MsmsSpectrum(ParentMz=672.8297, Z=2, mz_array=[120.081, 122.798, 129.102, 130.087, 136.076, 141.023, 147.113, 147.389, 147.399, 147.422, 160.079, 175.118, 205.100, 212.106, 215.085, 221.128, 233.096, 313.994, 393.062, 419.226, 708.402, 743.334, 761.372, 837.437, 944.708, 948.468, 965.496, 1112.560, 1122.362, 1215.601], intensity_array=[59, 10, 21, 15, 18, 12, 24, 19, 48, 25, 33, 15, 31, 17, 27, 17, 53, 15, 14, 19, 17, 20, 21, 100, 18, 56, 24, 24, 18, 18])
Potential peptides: {"MTFQEAYDIVK": "99%"}
Mods: none
Chemical formula: C61H93N13O19S
Calculated mass: 1343.6431 Da
Matched intensity: 60%
From protein: Probable dual specificity protein phosphatase DDB_G0283417 (LOC113504528, A0A7E5WPR9)
Location: 156-166
Species: Trichoplusia ni
Precursor neutral mass: 1343.645 Da
Order not fixed by the main ion series: M1-T2, A6-V10
Ion assignments:
837.437 → y7
120.081 → Imm-F
948.468 → y8-NH3
233.096 → b2
205.100 → a2
215.085 → b2-H2O
965.496 → y8
147.113 → y1
1112.560 → y9
129.102 → y1-H2O
419.226 → y7++
136.076 → Imm-Y
708.402 → y6
130.087 → y1-NH3

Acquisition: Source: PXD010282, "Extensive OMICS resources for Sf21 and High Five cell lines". Species in the dataset: Spodoptera frugiperda and Trichoplusia ni. Sample conditions: strain: High Five; material: cells; extract: tryptic peptides, high pH reversed-phase prefractionated; method: MaxQuant Andromeda peak list, HCD FTMS. Digestion of the proteins employed trypsin. Fragment m/z values are singly charged equivalents where a charge could be assigned, and as recorded otherwise.